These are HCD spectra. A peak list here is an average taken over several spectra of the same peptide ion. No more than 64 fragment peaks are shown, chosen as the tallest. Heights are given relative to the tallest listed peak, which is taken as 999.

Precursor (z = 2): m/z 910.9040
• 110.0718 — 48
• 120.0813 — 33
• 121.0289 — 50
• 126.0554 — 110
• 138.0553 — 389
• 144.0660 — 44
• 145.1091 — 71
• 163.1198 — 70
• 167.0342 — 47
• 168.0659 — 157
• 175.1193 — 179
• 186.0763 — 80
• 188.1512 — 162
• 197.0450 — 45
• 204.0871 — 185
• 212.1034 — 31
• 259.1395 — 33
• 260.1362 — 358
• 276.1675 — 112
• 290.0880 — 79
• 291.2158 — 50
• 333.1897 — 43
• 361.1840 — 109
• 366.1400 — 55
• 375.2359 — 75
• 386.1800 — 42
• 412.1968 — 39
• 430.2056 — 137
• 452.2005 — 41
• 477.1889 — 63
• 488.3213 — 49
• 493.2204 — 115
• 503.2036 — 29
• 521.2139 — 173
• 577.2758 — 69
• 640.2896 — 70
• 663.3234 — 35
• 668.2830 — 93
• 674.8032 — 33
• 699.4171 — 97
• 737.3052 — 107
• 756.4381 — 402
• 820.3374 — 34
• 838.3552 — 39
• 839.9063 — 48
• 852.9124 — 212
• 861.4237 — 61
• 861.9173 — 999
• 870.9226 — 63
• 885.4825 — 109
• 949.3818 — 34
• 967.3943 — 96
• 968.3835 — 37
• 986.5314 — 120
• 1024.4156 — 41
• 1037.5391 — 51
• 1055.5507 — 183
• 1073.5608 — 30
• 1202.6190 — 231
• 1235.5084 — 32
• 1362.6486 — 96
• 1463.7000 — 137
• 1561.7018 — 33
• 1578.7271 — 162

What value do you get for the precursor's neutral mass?
Neutral mass = 2 × (m/z − 1.00728) = 1819.793 Da.

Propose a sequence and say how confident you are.
(itraq4)-DTC(cam)FS(ph)TEGPNLVTR
Reliability: 98%

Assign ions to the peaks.
120.0813 -> imm. F, 145.1091 -> cleaved tag, 175.1193 -> y1, 212.1034 -> int. PN, 259.1395 -> y2-NH3, 260.1362 -> b1, 276.1675 -> y2, 333.1897 -> a2, 361.1840 -> b2, 375.2359 -> y3, 488.3213 -> y4, 493.2204 -> a3, 503.2036 -> b3-H2O, 521.2139 -> b3, 640.2896 -> a4, 668.2830 -> b4, 699.4171 -> y6, 737.3052 -> b5-H3PO4, 756.4381 -> y7, 838.3552 -> b6-H3PO4, 861.9173 -> parent-H3PO4 2+, 885.4825 -> y8, 967.3943 -> b7-H3PO4, 968.3835 -> b7-H3PO4 M+1, 986.5314 -> y9, 1024.4156 -> b8-H3PO4, 1055.5507 -> y10-H3PO4, 1202.6190 -> y11-H3PO4, 1235.5084 -> b10-H3PO4, 1362.6486 -> y12-H3PO4, 1463.7000 -> y13-H3PO4

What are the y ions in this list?
y1, y2, y3, y4, y6, y7, y8 and y9.